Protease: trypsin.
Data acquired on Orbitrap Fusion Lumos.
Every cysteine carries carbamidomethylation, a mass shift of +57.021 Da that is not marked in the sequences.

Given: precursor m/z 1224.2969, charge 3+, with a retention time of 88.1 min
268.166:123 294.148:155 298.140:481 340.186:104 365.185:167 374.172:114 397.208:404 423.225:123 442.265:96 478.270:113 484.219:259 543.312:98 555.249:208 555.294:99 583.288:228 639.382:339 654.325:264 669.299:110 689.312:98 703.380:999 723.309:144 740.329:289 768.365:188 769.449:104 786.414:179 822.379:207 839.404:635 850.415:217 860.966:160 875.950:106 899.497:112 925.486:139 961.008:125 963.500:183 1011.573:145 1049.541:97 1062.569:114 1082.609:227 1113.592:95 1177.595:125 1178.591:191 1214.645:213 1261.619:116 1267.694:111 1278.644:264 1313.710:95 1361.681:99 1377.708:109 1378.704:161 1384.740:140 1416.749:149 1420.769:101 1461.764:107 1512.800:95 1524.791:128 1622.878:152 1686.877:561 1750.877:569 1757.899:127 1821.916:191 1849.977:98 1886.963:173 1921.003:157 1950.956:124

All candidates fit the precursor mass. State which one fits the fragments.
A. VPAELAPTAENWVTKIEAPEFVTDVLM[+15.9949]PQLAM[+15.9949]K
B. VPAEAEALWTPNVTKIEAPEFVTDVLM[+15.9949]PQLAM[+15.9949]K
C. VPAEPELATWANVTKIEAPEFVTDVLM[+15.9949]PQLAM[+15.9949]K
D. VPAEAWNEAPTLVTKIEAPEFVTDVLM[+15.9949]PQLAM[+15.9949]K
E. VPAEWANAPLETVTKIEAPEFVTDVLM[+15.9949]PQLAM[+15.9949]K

Answer: E

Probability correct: 98%
Ion assignments:
294.148 → y2
365.185 → y3
478.270 → y4
703.380 → y6
850.415 → y7
963.500 → y8
1062.569 → y9
1177.595 → y10
1278.644 → y11
1377.708 → y12
1524.791 → y13
1750.877 → y15
875.950 → y15^2
1821.916 → y16
1950.956 → y17
1416.749 → y25^2
268.166 → b3
397.208 → b4
583.288 → b5
654.325 → b6
768.365 → b7
839.404 → b8
1049.541 → b10
1178.591 → b11
1378.704 → b13
860.966 → b16^2
1849.977 → b17
925.486 → b17^2
1921.003 → b18
961.008 → b18^2
639.382 → y6-CH4SO
786.414 → y7-CH4SO
899.497 → y8-CH4SO
1113.592 → y10-CH4SO
1214.645 → y11-CH4SO
1313.710 → y12-CH4SO
1686.877 → y15-CH4SO
1886.963 → y17-CH4SO
1384.740 → y25-CH4SO^2
822.379 → b8-NH3
1261.619 → b12-H2O
1361.681 → b13-NH3
555.294 → a5
298.140 → internal PAE
340.186 → internal PLE
374.172 → internal PEF
442.265 → internal KIEA
484.219 → internal PAEW
669.299 → internal PAEWAN
689.312 → internal PEFVTD